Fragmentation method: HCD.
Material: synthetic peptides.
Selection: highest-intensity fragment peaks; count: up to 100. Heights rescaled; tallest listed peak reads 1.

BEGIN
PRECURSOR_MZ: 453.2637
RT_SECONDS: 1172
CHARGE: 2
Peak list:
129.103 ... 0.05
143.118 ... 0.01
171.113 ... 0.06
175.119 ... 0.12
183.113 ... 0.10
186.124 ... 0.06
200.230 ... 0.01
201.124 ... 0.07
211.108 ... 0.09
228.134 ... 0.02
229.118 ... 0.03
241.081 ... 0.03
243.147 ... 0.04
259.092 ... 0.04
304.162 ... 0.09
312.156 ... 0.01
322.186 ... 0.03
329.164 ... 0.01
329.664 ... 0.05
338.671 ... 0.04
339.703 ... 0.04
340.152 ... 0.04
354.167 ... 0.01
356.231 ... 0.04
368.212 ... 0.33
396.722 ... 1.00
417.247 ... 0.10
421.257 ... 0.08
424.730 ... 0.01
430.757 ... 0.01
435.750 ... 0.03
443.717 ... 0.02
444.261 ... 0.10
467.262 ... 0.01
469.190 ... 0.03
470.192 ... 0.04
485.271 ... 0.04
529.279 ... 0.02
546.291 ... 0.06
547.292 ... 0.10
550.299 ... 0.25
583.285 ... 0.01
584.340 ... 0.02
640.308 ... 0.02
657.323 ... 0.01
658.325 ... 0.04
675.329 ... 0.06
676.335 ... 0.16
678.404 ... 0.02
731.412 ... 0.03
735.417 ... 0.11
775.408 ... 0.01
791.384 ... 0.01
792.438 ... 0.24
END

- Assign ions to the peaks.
  y1 (175.119), y2 (322.186), y3 (421.257), y4 (550.299), y5++ (339.703), y6 (735.417), y6++ (368.212), y7 (792.438), y7++ (396.722), b2 (171.113), b3 (228.134), b4 (356.231), b5 (485.271), b6 (584.340), b7 (731.412), y7-NH3 (775.408), b5-H2O (467.262), a2 (143.118), prec-H2O++ (444.261), int. GK (186.124), int. EV-CO (201.124), int. EV-H2O (211.108), int. EV (229.118), int. GGK (243.147)

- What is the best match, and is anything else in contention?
  IGGKEVFR (confidence 99%)

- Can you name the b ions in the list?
  b2, b3, b4, b5, b6 and b7.